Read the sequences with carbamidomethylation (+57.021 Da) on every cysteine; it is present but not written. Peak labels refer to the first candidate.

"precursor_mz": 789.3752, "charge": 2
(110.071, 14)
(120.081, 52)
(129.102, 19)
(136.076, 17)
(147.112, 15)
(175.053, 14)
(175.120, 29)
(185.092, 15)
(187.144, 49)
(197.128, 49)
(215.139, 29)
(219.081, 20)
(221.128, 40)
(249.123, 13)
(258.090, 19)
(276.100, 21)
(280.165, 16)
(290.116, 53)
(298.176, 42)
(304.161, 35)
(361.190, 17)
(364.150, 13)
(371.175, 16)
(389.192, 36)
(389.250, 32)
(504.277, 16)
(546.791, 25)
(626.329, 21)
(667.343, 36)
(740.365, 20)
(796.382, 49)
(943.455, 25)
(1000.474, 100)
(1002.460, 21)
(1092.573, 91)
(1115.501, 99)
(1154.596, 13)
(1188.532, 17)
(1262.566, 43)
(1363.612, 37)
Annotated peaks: y8 1000.474 | y9 1115.501 | imm(F) 120.081 | a2 187.144 | b2-H2O 197.128 | y6 796.382 | y10 1262.566 | b3-H2O 298.176 | int(TF-CO) 221.128 | y11 1363.612 | y5 667.343 | y3 389.250 | b2 215.139 | y1 175.120 | y7 943.455 | imm(Y) 136.076 | y4 504.277 | int(TF) 249.123 | int(TFD) 364.150
Best candidate: ITTFDGFEYDLTR
Confidence: 99%
Modifications: none
Chemical formula: C72H104N16O24
Monoisotopic mass: 1576.7409 Da
Bonds covered: 10 of 12
From protein: VWFD domain-containing protein (DPMN_085264, A0A9D3YFR2)

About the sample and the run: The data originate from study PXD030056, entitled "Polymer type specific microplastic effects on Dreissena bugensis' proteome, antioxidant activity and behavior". Sample organism: Dreissena rostriformis bugensis. The sample: material: digestive gland. enzyme=trypsin. Spectrometer: Q Exactive HF-X.